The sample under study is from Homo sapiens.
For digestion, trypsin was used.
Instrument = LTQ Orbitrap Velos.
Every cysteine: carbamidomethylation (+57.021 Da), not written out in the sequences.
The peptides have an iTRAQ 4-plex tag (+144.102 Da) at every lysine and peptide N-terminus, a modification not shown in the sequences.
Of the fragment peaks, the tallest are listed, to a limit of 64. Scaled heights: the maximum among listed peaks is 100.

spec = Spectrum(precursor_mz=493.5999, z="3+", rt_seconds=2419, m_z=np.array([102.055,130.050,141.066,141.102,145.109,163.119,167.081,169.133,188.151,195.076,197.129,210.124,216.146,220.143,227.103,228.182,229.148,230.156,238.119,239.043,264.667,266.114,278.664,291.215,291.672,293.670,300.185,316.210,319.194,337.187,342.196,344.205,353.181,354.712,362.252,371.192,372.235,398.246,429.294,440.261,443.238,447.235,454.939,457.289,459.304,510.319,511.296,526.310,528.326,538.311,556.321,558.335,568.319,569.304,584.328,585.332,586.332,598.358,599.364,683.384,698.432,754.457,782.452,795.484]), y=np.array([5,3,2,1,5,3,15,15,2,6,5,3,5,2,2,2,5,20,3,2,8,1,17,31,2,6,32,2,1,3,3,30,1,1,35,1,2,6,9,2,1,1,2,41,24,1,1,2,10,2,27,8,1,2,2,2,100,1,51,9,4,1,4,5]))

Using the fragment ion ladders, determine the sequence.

Precursor: m/z 493.5999; charge: 3+; neutral mass: 1477.778 Da.

y ions: C-terminus first, starting mass water plus a proton (19.018):
y1 291.215: +272.197 = K(+144.10)
y2 362.252: +71.037 = A
y3 459.304: +97.052 = P
Last y ion to whole peptide (MH+): 1019.48 = a gap of unknown composition

b fragments, read from the N-terminus, starting with one proton (1.007):
b1 216.146: +215.139 = A with the terminal +144.10
b2 344.205: +128.059 = Q
b3 457.289: +113.084 = L/I
b4 586.332: +129.043 = E
b5 683.384: +97.052 = P
b6 782.452: +99.068 = V

The complement of y 459.304 lies 238.04 from b 782.452: a gap of unknown composition

These singly charged ions give only part of the sequence: AQLEPV<gap 238.04>PAK. L = Leu or Ile.

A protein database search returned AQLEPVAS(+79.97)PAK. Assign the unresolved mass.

- AS(+79.97): calculated 238.035, observed 238.04
Peptide mass: 1477.779 Da (calculated).

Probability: 99%
Assigned peaks: imm. E at 102.055; tag ion at 145.109; internal PV-28 at 169.133; a1 at 188.151; internal PV at 197.129; b1 at 216.146; internal EP at 227.103; y3(2+) at 230.156; internal AS(+79.97) at 239.043; y4-98(2+) at 264.667; y1 at 291.215; y5-98(2+) at 300.185; a2 at 316.210; b2 at 344.205; internal QLE-18 at 353.181; y2 at 362.252; internal QLE at 371.192; y7-98(2+) at 398.246; a3 at 429.294; b3-17 at 440.261; y7(2+) at 447.235; b3 at 457.289; y3 at 459.304; y4-98 at 528.326; a4 at 558.335; b4-18 at 568.319; b4-17 at 569.304; b4 at 586.332; y5-98 at 599.364; b5 at 683.384; y6-98 at 698.432; a6 at 754.457; b6 at 782.452; y7-98 at 795.484